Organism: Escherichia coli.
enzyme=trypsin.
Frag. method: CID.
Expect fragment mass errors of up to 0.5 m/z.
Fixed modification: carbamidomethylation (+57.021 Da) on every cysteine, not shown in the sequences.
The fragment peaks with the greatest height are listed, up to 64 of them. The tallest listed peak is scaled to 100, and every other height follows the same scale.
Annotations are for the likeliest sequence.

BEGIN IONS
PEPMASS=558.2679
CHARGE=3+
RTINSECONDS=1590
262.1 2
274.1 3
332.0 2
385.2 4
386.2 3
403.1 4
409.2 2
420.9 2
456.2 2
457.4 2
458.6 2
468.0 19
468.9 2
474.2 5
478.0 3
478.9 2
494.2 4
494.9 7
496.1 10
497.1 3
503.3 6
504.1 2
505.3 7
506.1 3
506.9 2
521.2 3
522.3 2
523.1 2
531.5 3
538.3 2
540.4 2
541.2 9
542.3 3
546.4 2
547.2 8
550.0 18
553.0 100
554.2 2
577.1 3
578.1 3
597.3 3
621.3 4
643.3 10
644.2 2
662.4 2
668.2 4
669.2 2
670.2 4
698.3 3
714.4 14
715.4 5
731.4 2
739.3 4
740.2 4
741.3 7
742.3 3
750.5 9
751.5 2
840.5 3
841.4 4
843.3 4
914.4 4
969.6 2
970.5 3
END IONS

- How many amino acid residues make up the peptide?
  Peptide length = 16 residues.

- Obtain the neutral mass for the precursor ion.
  1671.782 Da, from (m/z − 1.00728) × 3.

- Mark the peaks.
  521.2 = y4; 668.2 = y5 +M[Oxidation]; 739.3 = y6 +A; 840.5 = y7 +T; 468.0 = b10(2+); 714.4 = b14(2+); 669.2 = y5 13C

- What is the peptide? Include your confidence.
  HVVVVGAGNTAM[Oxidation]DCAR (confident)

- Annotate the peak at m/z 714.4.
  That peak, m/z 714.4, is b14(2+): the first 14 residues (HVVVVGAGNTAMDC), charge 2+.

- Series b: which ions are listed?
  b10 and b14.

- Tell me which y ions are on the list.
  y4, y5, y6 and y7.